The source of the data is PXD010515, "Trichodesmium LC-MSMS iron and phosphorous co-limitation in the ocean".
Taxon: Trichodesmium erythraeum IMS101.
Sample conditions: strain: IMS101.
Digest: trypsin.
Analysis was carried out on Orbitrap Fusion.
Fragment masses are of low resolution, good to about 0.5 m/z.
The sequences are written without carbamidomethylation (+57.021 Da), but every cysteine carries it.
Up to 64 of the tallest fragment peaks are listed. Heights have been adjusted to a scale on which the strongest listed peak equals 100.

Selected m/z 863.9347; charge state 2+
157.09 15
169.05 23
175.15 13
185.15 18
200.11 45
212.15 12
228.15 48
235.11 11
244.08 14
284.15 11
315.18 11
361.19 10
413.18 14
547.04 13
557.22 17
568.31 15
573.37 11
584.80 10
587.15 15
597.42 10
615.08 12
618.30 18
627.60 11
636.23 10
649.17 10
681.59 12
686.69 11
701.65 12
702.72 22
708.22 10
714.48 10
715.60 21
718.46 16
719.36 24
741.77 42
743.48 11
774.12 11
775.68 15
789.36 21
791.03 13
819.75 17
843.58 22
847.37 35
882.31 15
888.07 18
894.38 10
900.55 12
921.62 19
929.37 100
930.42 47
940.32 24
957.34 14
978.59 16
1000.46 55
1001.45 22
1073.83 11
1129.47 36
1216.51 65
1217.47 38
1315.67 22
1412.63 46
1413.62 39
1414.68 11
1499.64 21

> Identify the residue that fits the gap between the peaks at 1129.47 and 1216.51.
Taking the difference yields 87.04, in agreement with serine (S), residue mass 87.03.

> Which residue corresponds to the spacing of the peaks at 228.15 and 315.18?
A gap of 87.03 fits serine (S), residue mass 87.03.

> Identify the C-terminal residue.
Arginine [R].

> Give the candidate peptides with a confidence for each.
NISPVSEAPTIQEEGR (0.99)

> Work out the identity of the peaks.
157.09: y1-H2O
175.15: y1
200.11: a2
228.15: b2
315.18: b3
361.19: y3
618.30: y5
929.37: y8
930.42: y8 isotope
1000.46: y9
1001.45: y9 isotope
1129.47: y10
1216.51: y11
1217.47: y11 isotope
1315.67: y12
1412.63: y13
1413.62: y13 isotope
1499.64: y14